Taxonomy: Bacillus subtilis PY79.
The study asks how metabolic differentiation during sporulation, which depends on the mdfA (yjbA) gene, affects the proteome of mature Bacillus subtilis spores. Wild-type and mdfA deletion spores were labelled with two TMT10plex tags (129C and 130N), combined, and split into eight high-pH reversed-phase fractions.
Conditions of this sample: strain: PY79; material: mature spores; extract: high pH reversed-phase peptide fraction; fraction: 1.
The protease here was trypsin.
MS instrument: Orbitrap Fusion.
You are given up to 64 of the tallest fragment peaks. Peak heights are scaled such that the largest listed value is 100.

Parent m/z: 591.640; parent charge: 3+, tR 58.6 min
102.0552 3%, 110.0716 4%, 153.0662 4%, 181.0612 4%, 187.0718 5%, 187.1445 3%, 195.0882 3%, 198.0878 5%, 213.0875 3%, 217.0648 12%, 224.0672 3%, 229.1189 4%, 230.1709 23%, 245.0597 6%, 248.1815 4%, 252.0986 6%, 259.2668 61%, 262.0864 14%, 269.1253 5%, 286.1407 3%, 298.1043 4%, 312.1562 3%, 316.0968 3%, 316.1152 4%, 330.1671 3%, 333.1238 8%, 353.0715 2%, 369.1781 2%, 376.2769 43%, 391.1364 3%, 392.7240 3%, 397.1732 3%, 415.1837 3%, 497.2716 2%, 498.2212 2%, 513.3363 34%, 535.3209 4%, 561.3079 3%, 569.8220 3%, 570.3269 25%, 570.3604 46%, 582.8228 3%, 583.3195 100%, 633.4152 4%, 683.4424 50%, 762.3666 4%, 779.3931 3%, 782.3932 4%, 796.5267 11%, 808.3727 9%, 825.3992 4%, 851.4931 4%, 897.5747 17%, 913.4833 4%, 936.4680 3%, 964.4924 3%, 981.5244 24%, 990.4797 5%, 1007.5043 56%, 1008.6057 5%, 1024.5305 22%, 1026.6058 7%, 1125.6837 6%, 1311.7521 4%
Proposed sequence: M[Oxidation]NAEGEVETILGHK[TMT6plex] (0.99)
Modified residues: oxidation on M1 and a TMT 6/10/11-plex tag on K14; Formula: C72[13C]4H126N19[15N]O26S; Theoretical neutral mass: 1771.8977 Da; Matched intensity: 42%; Bond coverage: 10 of 13; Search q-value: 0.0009; Precursor neutral mass: 1771.898 Da
Peak annotations:
376.2769  y1+
513.3363  y2+
570.3604  y3+
683.4424  y4+
796.5267  y5+
897.5747  y6+
1125.6837  y8+
1311.7521  y10+
262.0864  b2+
333.1238  b3+
1008.6057  y7-H2O+
198.0878  b2-CH4SO+
245.0597  b2-NH3+
269.1253  b3-CH4SO+
316.0968  b3-NH3+
286.1407  internal-GEV
298.1043  internal-EGE-H2O
312.1562  internal-VET-H2O
316.1152  internal-EGE
330.1671  internal-VET
415.1837  internal-EGEV
102.0552  imm. E
110.0716  imm. H
230.1709  intact tag